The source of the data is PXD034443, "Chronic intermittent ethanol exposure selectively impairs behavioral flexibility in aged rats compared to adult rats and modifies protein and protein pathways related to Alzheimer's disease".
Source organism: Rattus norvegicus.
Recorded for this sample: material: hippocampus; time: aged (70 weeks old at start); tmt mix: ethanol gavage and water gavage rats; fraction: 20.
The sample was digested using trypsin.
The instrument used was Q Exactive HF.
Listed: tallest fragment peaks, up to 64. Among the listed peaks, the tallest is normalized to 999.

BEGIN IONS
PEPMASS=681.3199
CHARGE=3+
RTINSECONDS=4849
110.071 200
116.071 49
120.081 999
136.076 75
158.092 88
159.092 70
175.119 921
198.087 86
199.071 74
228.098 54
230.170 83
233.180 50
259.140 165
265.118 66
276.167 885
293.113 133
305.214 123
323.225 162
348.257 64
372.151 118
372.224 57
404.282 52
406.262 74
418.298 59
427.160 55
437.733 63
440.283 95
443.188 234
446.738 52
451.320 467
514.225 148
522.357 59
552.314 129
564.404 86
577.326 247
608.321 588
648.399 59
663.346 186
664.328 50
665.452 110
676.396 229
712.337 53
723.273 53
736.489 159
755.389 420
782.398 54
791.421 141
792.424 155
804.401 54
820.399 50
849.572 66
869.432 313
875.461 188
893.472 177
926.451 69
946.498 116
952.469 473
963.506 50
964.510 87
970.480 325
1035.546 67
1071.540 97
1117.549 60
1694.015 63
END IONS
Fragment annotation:
y1: 175.119
y2: 276.167
y3: 427.160
b1: 406.262
b3: 608.321
b4: 755.389
b5: 869.432
b6: 970.480
b7: 1117.549
y1-NH3: 158.092
y2-NH3: 259.140
y6-H2O: 723.273
b6-H2O: 952.469
imm F: 120.081
tag ion: 305.214
Shortlist:
1) [TMTpro]-TSDFNTFLAQEGC[Trioxidation]TR	strong
Formula: C79[13C]7H133N21[15N]2O32S
Calculated mass: 2040.9383 Da
Error: -0.2 ppm
Matched intensity: 51%
Backbone bonds with an ion: 9 of 14
Neutral mass: 2040.938 Da